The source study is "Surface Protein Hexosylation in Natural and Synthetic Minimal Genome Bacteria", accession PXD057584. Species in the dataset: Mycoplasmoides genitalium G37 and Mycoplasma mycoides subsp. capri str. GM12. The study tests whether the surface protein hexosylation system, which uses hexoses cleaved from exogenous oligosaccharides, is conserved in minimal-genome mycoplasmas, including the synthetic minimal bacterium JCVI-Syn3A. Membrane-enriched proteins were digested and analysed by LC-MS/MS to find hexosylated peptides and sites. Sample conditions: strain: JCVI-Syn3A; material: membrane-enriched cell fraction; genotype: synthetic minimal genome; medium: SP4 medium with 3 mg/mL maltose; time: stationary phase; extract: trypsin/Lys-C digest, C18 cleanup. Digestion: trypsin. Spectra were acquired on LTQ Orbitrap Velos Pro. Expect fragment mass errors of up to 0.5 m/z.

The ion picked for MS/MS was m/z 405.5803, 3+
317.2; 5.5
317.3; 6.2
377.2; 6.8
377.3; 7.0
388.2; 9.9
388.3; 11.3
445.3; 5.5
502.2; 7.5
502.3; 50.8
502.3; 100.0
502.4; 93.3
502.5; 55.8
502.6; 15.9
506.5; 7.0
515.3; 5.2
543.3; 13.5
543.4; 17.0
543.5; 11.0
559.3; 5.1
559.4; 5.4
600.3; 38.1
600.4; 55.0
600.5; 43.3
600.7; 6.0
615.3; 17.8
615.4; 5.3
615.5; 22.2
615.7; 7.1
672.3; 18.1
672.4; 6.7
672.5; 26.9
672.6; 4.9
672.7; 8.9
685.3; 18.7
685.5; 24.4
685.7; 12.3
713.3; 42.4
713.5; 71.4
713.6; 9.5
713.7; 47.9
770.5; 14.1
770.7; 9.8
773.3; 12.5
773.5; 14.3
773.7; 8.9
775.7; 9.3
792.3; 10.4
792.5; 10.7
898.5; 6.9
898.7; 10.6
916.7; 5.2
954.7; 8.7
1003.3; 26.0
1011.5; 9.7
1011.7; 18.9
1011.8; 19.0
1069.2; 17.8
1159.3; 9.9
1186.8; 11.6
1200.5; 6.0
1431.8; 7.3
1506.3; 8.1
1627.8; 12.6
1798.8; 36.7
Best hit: [+57.0215]-KLPFGIGQIGK
Match confidence: tentative
Competing matches: K[+57.0215]LPFGIGQIGK (doubtful)
Neutral mass: 1213.719 Da
Matched peaks for the leading candidate: 317.3: y3 | 445.3: y4 | 502.3: y5 | 615.5: y6 | 672.5: y7 | 916.7: y9 | 543.4: b4 | 600.4: b5 | 713.5: b6 | 770.5: b7 | 898.7: b8 | 1011.8: b9